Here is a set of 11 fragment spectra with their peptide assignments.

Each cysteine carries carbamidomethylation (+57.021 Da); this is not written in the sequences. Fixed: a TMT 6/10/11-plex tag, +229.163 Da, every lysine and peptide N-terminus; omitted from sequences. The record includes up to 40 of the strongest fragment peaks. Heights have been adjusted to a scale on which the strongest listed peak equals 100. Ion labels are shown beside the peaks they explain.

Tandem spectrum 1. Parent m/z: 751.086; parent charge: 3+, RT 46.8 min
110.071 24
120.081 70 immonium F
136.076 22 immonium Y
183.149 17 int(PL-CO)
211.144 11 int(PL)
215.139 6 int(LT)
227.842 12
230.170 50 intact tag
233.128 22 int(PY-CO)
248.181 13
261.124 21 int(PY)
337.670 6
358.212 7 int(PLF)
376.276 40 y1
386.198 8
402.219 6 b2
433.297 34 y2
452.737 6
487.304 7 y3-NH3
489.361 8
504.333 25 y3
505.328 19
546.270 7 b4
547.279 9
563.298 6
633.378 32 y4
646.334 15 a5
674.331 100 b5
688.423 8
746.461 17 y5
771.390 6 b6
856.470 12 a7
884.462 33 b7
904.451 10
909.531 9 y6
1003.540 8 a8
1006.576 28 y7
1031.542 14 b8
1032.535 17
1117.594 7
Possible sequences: {"GDSGQPLFLTPYIEAGK": "very high, 99%"}
Neutral mass: 2250.236 Da

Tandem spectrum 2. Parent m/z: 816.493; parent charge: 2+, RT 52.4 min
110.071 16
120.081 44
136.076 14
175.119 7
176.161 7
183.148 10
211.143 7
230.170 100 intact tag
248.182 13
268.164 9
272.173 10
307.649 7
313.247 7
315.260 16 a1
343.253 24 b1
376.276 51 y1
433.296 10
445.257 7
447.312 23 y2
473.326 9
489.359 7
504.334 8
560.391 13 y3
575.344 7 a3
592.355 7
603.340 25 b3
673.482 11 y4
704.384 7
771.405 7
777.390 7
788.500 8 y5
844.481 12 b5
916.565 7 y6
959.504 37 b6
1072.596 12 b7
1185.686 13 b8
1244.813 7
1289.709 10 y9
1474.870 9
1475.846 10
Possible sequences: {"IMELQDILAK": "very high, 99%"}
Neutral mass: 1630.971 Da

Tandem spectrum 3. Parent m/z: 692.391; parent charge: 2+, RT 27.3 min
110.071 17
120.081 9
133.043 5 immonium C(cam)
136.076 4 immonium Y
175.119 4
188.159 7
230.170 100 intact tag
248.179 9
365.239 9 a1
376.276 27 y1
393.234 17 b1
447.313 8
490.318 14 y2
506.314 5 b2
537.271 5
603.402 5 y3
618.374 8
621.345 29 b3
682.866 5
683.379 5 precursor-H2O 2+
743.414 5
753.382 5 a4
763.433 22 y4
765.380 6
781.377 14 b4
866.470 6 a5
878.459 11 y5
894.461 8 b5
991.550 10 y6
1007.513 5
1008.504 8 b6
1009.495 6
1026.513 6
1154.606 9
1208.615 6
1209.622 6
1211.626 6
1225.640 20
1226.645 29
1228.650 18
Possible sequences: {"YLDCINK": "very high, 99%"}
Neutral mass: 1382.767 Da

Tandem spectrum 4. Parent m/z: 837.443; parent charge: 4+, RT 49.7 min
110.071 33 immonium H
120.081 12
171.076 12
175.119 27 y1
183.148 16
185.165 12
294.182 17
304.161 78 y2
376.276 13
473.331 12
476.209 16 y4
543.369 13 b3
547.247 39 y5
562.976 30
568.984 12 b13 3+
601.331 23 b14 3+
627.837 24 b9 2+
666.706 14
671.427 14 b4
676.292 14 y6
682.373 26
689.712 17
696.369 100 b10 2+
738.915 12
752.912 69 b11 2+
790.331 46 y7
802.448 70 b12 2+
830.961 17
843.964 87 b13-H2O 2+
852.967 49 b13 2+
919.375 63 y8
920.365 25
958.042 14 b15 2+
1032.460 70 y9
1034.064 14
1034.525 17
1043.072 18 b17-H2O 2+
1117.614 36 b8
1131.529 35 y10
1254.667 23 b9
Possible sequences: {"SILQMSLDHHIVTPLTSLVIENEAGDER": "very high, 99%"}
Neutral mass: 3345.743 Da

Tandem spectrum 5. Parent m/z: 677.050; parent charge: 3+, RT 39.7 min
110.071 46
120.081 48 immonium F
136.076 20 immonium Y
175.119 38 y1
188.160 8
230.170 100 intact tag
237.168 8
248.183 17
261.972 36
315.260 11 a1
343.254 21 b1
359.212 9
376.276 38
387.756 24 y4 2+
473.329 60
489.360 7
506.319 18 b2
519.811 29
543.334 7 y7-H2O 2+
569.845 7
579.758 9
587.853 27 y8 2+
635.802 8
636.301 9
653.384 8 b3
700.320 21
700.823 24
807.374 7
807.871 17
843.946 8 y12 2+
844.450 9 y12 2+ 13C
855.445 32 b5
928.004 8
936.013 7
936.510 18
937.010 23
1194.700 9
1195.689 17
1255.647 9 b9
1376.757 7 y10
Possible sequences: {"LYFSDATLDKIER": "very high, 99%"}
Neutral mass: 2028.128 Da

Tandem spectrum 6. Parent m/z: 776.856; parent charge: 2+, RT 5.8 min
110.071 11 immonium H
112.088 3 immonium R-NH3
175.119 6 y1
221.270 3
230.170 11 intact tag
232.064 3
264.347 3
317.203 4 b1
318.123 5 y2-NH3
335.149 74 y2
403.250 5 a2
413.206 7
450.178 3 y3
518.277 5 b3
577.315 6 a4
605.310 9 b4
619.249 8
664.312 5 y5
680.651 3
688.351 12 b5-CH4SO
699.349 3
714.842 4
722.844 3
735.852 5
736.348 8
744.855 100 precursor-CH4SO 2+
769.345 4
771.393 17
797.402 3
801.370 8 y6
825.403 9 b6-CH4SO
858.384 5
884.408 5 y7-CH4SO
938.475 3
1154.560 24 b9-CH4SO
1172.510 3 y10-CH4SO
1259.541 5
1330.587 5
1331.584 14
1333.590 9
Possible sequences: {"SNSSM[+15.9949]HITDCR": "very high, 99%"}
Neutral mass: 1551.697 Da

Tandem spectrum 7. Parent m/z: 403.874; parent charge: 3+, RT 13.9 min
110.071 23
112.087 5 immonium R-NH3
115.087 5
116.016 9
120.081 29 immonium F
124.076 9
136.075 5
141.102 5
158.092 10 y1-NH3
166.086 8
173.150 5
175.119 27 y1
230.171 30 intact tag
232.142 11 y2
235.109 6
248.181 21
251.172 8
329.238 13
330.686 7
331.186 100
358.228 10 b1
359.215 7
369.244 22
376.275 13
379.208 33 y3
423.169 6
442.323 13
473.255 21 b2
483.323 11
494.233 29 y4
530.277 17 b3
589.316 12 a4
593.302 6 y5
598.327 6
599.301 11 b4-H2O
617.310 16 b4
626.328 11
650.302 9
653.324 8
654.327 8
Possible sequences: {"QDGSVDFGR": "very high, 99%"}
Neutral mass: 1208.600 Da

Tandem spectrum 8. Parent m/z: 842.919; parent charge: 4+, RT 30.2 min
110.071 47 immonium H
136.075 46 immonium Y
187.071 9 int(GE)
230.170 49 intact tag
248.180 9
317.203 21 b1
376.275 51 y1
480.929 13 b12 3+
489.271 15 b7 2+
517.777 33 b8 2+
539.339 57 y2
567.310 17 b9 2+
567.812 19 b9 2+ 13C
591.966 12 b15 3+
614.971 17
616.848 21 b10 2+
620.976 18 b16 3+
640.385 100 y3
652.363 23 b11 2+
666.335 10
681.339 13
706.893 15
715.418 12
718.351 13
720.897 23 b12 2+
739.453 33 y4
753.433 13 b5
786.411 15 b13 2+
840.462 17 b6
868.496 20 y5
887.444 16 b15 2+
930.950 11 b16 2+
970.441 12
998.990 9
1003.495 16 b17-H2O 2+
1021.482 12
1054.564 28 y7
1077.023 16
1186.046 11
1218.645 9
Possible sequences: {"SPPEISHGVVAHMSDSYQYGEEVTYK": "very high, 99%"}
Neutral mass: 3367.647 Da

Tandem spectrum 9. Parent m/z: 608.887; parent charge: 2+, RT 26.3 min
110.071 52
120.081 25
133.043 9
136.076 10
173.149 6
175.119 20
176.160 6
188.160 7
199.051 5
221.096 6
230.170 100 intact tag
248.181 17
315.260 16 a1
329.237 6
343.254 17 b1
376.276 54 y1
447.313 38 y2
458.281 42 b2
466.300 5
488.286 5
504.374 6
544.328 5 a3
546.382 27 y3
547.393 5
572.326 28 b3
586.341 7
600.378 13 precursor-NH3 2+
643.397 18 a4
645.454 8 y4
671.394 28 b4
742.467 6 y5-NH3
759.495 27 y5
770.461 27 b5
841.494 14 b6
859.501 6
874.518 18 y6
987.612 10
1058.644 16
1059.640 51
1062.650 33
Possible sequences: {"LDNVVAK": "very high, 99%"}
Neutral mass: 1215.759 Da

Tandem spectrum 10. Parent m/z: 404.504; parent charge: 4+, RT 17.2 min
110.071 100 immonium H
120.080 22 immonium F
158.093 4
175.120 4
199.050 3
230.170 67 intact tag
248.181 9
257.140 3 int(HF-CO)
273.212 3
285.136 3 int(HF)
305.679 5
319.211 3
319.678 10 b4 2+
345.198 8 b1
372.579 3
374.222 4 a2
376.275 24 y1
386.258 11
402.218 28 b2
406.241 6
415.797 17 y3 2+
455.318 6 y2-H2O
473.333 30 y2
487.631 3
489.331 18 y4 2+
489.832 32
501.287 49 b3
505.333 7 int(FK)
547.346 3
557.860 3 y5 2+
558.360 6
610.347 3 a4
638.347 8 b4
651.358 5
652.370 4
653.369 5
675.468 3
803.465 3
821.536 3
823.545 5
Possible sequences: {"DGVHFKPK": "very high, 99%"}
Neutral mass: 1613.987 Da

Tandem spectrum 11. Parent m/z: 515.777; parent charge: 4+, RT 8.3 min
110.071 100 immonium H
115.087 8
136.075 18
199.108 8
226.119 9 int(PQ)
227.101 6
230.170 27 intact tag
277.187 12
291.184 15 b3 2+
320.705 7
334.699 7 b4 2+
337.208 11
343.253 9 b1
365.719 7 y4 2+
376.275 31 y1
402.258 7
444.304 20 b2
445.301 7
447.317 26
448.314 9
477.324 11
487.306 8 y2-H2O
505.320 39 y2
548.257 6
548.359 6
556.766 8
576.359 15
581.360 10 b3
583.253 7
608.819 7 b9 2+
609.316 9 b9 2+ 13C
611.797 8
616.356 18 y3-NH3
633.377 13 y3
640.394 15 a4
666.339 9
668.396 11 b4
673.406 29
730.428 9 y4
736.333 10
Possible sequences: {"ITHSPQAHDNPQEK": "very high, 99%"}
Neutral mass: 2059.079 Da

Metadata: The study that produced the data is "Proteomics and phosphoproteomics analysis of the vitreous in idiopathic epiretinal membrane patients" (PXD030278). This sample is of Homo sapiens origin. Experimental condition: material: vitreous humor. Enzyme: trypsin. Instrument: Orbitrap Exploris 480 (fragmentation by HCD).